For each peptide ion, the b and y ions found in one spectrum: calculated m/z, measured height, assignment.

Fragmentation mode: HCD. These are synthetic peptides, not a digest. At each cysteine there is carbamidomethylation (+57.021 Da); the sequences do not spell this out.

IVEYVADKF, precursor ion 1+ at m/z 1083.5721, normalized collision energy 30
213.1598[54] [b2]
294.1812[32] [y2]
342.2024[100] [b3]
409.2082[19] [y3]
480.2453[33] [y4]
505.2657[74] [b4]
579.3137[25] [y5]
604.3341[26] [b5]
675.3712[10] [b6]
742.3770[21] [y6]
790.3981[11] [b7]
871.4196[16] [y7]

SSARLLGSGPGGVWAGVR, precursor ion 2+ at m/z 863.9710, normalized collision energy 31
175.0713[13] [b2]
175.1190[87] [y1]
331.2088[12] [y3]
402.2096[40] [b4]
492.2671[4] [b11²⁺]
515.2936[6] [b5]
520.7778[9] [b12²⁺]
570.3120[12] [b13²⁺]
588.3253[16] [y5]
628.3777[19] [b6]
663.3517[10] [b14²⁺]
685.3992[9] [b7]
687.3937[7] [y6]
698.8702[6] [b15²⁺]
727.3810[9] [b16²⁺]
744.4152[9] [y7]
772.4312[14] [b8]
776.9390[11] [y16²⁺]
801.4366[12] [y8]
829.4526[21] [b9]
898.4894[36] [y9]
955.5108[43] [y10]
1040.5483[16] [b12]
1042.5428[22] [y11]
1099.5643[100] [y12]
1139.6167[43] [b13]
1212.6484[57] [y13]
1325.6960[50] [b14]
1396.7332[15] [b15]
1453.7546[9] [b16]
1552.8230[19] [b17]

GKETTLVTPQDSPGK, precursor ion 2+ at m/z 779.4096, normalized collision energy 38
147.1128[15] [y1]
186.1237[46] [b2]
204.1343[19] [y2]
301.1870[65] [y3]
315.1663[22] [b3]
388.2191[40] [y4]
416.2140[11] [b4]
503.2460[16] [y5]
517.2617[5] [b5]
630.3457[5] [b6]
631.3046[4] [y6]
728.3574[100] [y7]
829.4050[43] [y8]
928.4734[18] [y9]
1041.5575[13] [y10]
1142.6052[8] [y11]
1243.6528[6] [y12]

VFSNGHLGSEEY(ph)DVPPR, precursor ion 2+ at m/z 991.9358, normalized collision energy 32
175.1190[7] [y1]
247.1441[7] [b2]
272.1717[11] [y2]
369.2245[100] [y3]
468.2929[79] [y4]
642.2994[34] [b6]
739.8192[19] [y12²⁺]
755.3835[31] [b7]
768.3300[10] [y13²⁺]
826.3495[7] [y6]
868.8674[38] [y15²⁺]
942.4016[23] [y16²⁺]
1028.4796[6] [b10]
1171.4667[16] [y9]
1228.4882[87] [y10]
1341.5723[46] [y11]
1515.5787[15] [b13]
1614.6472[11] [b14]

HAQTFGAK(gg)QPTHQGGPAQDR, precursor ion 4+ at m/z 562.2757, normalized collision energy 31
175.1190[16] [y1]
209.1033[25] [b2]
219.6084[2] [b4²⁺]
290.1459[5] [y2]
293.1426[3] [b5²⁺]
293.6508[14] [y5²⁺]
321.6534[5] [b6²⁺]
322.1616[5] [y6²⁺]
337.1619[12] [b3]
388.5233[2] [y11³⁺]
414.7016[5] [y8²⁺]
418.2045[8] [y3]
438.2096[40] [b4]
473.5690[4] [b12³⁺]
478.2408[10] [b8²⁺]
483.2310[38] [y9²⁺]
489.2416[9] [y4]
511.9221[11] [y13³⁺]
516.2552[6] [b13³⁺]
533.7549[32] [y10²⁺]
535.6011[9] [y14³⁺]
542.2701[10] [b9²⁺]
554.6083[7] [y15³⁺]
582.2812[100] [y11²⁺]
585.2780[15] [b5]
586.2944[23] [y5]
603.6311[3] [y16³⁺]
637.3137[40] [y17³⁺]
641.3204[3] [b11²⁺]
642.2994[28] [b6]
643.3158[22] [y6]
646.3105[8] [y12²⁺]
700.3373[68] [y7]
709.8499[7] [b12²⁺]
713.3365[36] [b7]
767.3795[23] [y13²⁺]
802.8980[15] [y14²⁺]
828.3959[30] [y8]
830.9006[5] [b15²⁺]
831.4088[32] [y15²⁺]
904.9430[5] [y16²⁺]
955.4744[9] [b8]
965.4548[6] [y9]
1066.5024[3] [y10]
1083.5330[3] [b9]
1163.5552[16] [y11]

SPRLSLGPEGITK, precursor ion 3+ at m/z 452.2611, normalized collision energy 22
147.1128[5] [y1]
248.1605[7] [y2]
271.1583[11] [b5²⁺]
322.6843[100] [y6²⁺]
327.7003[11] [b6²⁺]
351.1951[78] [y7²⁺]
356.2110[23] [b7²⁺]
361.2445[2] [y3]
404.7374[4] [b8²⁺]
407.7371[9] [y8²⁺]
418.2660[21] [y4]
454.2773[4] [b4]
469.2587[6] [b9²⁺]
497.7694[3] [b10²⁺]
541.3093[40] [b5]
547.3086[18] [y5]
585.8457[7] [y11²⁺]
604.8353[2] [b12²⁺]
634.3721[8] [y12²⁺]
644.3614[64] [y6]
654.3933[51] [b6]
701.3828[63] [y7]
711.4148[56] [b7]
814.4669[5] [y8]
994.5316[1] [b10]

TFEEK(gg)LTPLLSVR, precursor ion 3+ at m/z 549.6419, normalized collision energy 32
175.1190[4] [y1]
249.1234[16] [b2]
274.1874[2] [y2]
342.7238[29] [y6²⁺]
361.2194[14] [y3]
378.1660[4] [b3]
393.2476[4] [y7²⁺]
431.7189[1] [b6²⁺]
474.3035[36] [y4]
482.2427[1] [b7²⁺]
507.2086[2] [b4]
570.8586[2] [y9²⁺]
587.3875[19] [y5]
684.4403[100] [y6]
687.3692[1] [b11²⁺]
749.3464[4] [b5]
785.4880[15] [y7]
862.4305[5] [b6]
898.5720[7] [y8]
963.4782[4] [b7]

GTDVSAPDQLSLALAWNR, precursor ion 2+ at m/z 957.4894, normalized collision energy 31
159.0764[2] [b2]
175.1190[3] [y1]
274.1034[11] [b3]
289.1619[4] [y2]
373.1718[3] [b4]
460.2038[2] [b5]
475.2412[8] [y3]
531.2409[4] [b6]
546.2783[14] [y4]
659.3624[10] [y5]
692.3726[5] [y12²⁺]
727.8912[2] [y13²⁺]
730.3995[13] [y6]
843.4835[7] [y7]
930.5156[23] [y8]
1043.5996[11] [y9]
1171.6582[13] [y10]
1286.6852[6] [y11]
1383.7379[100] [y12]
1454.7750[13] [y13]
1541.8070[23] [y14]

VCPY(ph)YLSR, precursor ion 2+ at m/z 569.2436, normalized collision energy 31
175.1190[12] [y1]
260.1064[16] [b2]
262.1510[4] [y2]
375.2350[2] [y3]
439.6940[68] [y6²⁺]
519.7094[13] [y7²⁺]
538.2984[6] [y4]
763.2521[5] [b5]
781.3280[7] [y5]
876.3362[23] [b6]
878.3808[100] [y6]
1038.4115[2] [y7]

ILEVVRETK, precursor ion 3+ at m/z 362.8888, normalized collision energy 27
147.1128[14] [y1]
227.1754[9] [b2]
248.1605[32] [y2]
316.6899[3] [y5²⁺]
366.2242[23] [y6²⁺]
377.2031[2] [y3]
430.7455[66] [y7²⁺]
487.2875[100] [y8²⁺]
533.3042[12] [y4]
632.3726[36] [y5]
731.4410[49] [y6]
860.4836[19] [y7]